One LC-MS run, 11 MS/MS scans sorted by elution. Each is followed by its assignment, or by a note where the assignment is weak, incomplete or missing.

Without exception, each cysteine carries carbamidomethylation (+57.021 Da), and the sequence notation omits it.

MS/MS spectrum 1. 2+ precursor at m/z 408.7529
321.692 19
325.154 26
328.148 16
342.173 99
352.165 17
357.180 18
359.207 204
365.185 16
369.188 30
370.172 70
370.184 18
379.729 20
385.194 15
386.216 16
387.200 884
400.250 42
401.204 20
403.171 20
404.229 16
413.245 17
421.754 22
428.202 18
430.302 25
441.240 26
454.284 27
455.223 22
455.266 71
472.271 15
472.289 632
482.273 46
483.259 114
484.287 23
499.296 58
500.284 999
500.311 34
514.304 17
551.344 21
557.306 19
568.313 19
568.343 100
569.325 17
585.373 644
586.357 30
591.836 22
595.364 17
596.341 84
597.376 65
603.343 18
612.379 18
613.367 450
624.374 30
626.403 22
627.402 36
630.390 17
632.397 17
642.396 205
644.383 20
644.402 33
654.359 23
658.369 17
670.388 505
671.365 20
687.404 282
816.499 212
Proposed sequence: RTELLGK
ID confidence: 50%
Annotation: b4 500.284 | b3 387.200 | a5 585.373 | a4 472.289 | b6 670.388 | b5 613.367 | precursor 816.499 | a6 642.396 | a3 359.207 | b4-NH3 483.259 | b5-NH3 596.341 | b3-NH3 370.172 | b4-H2O 482.273 | b3-H2O 369.188 | y4 430.302 | y6-H2O 2+ 321.692

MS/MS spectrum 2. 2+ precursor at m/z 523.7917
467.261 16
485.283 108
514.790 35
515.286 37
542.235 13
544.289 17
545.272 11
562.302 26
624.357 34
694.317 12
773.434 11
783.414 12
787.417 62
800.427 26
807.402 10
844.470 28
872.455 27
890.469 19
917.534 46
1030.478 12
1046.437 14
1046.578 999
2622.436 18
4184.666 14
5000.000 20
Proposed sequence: ELYRPAAAR
ID confidence: 90%
Error: +1.9 ppm
Share of listed intensity explained: 89%
Annotation: precursor 1046.578 | y5 485.283 | y7-NH3 787.417 | y8 917.534 | precursor-NH3 2+ 515.286 | precursor-H2O 2+ 514.790 | y6-NH3 624.357 | a8 844.470 | b8 872.455 | b4 562.302 | b4-H2O 544.289 | b7-H2O 783.414 | b4-NH3 545.272

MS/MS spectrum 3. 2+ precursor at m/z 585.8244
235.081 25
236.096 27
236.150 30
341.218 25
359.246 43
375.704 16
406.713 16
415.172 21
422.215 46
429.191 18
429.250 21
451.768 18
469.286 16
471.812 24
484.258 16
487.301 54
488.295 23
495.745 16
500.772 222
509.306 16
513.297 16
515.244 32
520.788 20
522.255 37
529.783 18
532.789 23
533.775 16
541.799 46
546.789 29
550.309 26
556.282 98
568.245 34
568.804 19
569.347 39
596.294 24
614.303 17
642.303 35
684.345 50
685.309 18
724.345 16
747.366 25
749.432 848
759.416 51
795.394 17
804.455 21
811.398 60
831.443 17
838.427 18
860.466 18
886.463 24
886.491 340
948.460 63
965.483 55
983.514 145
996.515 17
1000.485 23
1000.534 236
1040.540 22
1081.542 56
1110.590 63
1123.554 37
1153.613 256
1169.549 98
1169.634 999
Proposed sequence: AVNHYVQIAR
ID confidence: 98%
Error: +3.2 ppm
Share of listed intensity explained: 46%
Annotation: y6 749.432 | y7 886.491 | y8 1000.534 | y8 2+ 500.772 | y8-NH3 983.514 | y4 487.301 | b6 684.345 | b4 422.215 | y9-NH3 2+ 541.799 | y3 359.246 | y5-NH3 569.347 | b5-NH3 568.245 | y9 2+ 550.309 | VQI internal 341.218 | NHY internal 415.172 | b9 996.515 | b7-NH3 795.394 | y4-H2O 469.286 | b7 2+ 406.713

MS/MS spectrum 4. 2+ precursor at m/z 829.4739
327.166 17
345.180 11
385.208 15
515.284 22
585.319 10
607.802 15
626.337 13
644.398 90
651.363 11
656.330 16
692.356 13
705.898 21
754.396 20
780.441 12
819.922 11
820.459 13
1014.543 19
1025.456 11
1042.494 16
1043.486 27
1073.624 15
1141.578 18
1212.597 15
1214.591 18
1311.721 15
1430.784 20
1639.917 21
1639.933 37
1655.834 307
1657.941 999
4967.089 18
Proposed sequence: VKEVESDKVPVTVTK
ID confidence: 75%
Alternative assignments: VKDIESDKVPVTVTK - 15%
Annotation for the first candidate: precursor 1657.941 | y6 644.398 | b13 2+ 705.898 | y13 1430.784 | b9 1014.543 | y10 1073.624 | b12 1311.721 | precursor-H2O 2+ 820.459 | y12 2+ 651.363 | b5 585.319

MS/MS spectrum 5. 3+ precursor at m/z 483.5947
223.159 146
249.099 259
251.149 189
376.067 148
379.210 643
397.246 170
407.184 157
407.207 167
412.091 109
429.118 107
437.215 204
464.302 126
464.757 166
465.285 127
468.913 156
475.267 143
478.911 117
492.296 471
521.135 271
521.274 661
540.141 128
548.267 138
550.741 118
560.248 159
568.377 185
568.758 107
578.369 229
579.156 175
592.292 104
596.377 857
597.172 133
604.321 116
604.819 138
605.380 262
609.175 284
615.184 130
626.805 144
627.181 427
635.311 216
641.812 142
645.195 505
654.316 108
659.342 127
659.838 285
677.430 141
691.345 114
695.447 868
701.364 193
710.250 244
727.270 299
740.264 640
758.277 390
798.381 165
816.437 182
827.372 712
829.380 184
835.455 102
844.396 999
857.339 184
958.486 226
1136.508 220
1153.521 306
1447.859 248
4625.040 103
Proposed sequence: LQHILSYFSANR
ID confidence: 60%
Annotation: y7 844.396 | y7-NH3 827.372 | b3 379.210 | b4 492.296 | y11-NH3 2+ 659.838 | b5 605.380 | b4-NH3 475.267 | y10 2+ 13C 604.819 | y11-H2O 2+ 659.342 | a4 464.302 | y10 2+ 604.321

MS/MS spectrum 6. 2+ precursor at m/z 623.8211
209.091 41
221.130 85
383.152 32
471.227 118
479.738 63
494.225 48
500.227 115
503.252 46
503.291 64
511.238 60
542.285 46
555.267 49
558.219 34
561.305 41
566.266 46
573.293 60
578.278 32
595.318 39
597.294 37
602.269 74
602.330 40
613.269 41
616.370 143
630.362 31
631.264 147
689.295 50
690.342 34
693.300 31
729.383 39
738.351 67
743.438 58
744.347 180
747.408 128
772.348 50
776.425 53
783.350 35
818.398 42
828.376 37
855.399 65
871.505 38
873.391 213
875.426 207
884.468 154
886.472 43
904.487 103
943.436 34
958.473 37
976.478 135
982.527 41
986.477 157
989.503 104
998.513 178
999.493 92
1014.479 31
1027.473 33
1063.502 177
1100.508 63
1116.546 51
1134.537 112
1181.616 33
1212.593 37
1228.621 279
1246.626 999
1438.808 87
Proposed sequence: TFNHMLELNK
ID confidence: 99%
Error: +8.1 ppm
Share of listed intensity explained: 48%
Annotation: precursor 1246.626 | b7 873.391 | b6 744.347 | y8 998.513 | b8 986.477 | y7 884.468 | b5 631.264 | y5 616.370 | y6 747.408 | b4 500.227 | a2 221.130 | y4 503.291 | b9 1100.508 | HMLE internal 511.238 | y9 2+ 573.293 | NHM internal 383.152

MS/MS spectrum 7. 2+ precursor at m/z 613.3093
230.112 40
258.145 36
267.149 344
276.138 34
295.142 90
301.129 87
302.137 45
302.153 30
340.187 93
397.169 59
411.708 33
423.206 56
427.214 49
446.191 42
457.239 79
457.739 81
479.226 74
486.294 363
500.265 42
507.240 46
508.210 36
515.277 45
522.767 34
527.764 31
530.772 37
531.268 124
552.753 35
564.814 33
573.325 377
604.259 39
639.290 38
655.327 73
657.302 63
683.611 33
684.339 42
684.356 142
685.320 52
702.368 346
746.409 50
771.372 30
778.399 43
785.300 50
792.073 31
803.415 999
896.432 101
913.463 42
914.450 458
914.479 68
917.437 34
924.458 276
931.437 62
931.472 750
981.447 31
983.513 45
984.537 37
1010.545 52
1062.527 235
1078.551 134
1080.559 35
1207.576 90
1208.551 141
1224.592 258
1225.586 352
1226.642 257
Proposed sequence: FFQTESPIEK
ID confidence: 98%
Error: +1.1 ppm
Share of listed intensity explained: 58%
Annotation: y7 803.415 | y8 931.472 | y8-NH3 914.450 | y5 573.325 | y4 486.294 | y6 702.368 | a2 267.149 | y6-H2O 684.356 | y9 1078.551 | y9-NH3 2+ 531.268 | PIE internal 340.187 | b2 295.142 | y8-H2O 2+ 13C 457.739 | y8-H2O 2+ 457.239 | b3 423.206 | QTES internal 446.191 | y8-H2O 913.463 | QT internal 230.112 | y9-H2O 2+ 530.772 | y2-H2O 258.145

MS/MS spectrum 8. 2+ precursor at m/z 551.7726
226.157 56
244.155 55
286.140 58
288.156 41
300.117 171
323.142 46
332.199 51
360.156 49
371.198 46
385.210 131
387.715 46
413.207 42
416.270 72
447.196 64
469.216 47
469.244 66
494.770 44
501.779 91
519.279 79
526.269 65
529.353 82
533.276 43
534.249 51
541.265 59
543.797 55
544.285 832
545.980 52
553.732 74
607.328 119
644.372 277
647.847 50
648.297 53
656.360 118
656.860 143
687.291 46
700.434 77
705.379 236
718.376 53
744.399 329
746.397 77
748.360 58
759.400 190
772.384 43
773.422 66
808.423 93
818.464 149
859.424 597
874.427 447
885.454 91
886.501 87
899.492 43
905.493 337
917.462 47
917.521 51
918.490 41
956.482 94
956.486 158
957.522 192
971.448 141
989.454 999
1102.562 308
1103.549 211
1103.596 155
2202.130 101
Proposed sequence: IDDDDLLQR
ID confidence: 99%
Error: +0.4 ppm
Share of listed intensity explained: 25%
Annotation: y8 989.454 | y7 874.427 | y5 644.372 | y6 759.400 | y8-H2O 971.448 | y4 529.353 | y6-H2O 2+ 371.198 | b6 687.291

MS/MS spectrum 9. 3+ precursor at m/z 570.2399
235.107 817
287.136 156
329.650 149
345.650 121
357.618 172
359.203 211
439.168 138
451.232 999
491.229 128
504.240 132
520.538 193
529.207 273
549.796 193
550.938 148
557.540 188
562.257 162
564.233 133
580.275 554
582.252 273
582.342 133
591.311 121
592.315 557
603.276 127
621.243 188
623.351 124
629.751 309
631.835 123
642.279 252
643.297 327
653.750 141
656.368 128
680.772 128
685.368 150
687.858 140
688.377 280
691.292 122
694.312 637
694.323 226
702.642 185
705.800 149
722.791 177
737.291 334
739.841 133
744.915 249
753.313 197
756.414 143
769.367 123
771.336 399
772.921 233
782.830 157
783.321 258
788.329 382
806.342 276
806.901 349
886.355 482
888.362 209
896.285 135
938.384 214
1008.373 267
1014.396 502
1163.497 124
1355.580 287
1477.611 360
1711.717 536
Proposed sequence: EFEHIDDENEFER
ID confidence: 75%
Annotation: y3 451.232 | y5 694.312 | y4 580.275 | b7 886.355 | b6 771.336 | b10 2+ 629.751 | y6-NH3 806.342 | y7 938.384 | b6-H2O 753.313 | b10-NH3 2+ 621.243 | y4-H2O 562.257 | y2-NH3 287.136 | precursor-H2O 3+ 564.233

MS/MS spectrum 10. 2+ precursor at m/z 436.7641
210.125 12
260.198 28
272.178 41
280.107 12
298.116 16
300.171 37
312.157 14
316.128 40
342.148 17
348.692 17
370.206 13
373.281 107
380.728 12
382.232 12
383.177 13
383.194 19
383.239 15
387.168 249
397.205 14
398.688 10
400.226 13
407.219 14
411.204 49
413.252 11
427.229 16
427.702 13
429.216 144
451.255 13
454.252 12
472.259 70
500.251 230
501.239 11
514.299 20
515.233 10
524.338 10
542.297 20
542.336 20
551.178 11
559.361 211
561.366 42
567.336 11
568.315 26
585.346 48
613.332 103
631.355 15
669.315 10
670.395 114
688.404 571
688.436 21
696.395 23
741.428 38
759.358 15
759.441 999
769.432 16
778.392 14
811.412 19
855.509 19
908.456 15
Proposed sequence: LAEWLLK
ID confidence: 90%
Error: -3.5 ppm
Share of listed intensity explained: 83%
Annotation: y6 759.441 | y5 688.404 | AEW internal 387.168 | b4 500.251 | y4 559.361 | EWL internal 429.216 | y5-H2O 670.395 | y3 373.281 | b5 613.332 | a4 472.259 | EWL-H2O internal 411.204 | WL-CO internal 272.178 | EW internal 316.128 | y6-H2O 741.428 | WL internal 300.171 | y2 260.198 | y4-NH3 542.336 | EWLL internal 542.297 | WLL internal 413.252

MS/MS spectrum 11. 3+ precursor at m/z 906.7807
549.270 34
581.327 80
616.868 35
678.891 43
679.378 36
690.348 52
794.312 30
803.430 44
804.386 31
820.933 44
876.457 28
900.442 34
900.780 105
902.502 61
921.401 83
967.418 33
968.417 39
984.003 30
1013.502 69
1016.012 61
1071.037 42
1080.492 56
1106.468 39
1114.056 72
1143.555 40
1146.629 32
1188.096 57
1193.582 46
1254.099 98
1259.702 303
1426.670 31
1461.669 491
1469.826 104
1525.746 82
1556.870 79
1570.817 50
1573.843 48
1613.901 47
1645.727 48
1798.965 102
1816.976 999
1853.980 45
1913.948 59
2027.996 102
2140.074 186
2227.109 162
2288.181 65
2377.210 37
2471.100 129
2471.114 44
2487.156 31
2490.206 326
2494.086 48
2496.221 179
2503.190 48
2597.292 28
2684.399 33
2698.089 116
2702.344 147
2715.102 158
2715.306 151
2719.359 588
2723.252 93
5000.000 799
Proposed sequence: DIDSFLNSDAIAETYWQLHVQPR
ID confidence: 75%
Annotation: y21 2490.206 | precursor-H2O 3+ 900.780 | y17 2027.996 | y16 1913.948 | y20 2+ 1188.096 | y13 2+ 820.933 | y18 2+ 1071.037

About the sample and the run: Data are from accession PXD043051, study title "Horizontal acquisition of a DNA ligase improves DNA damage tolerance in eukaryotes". The sample comes from Adineta vaga. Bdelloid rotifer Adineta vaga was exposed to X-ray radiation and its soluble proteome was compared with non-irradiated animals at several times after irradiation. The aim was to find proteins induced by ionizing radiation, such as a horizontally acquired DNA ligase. Recorded for this sample: material: whole animal soluble protein extract. The digesting enzyme was trypsin. Spectra from timsTOF Pro.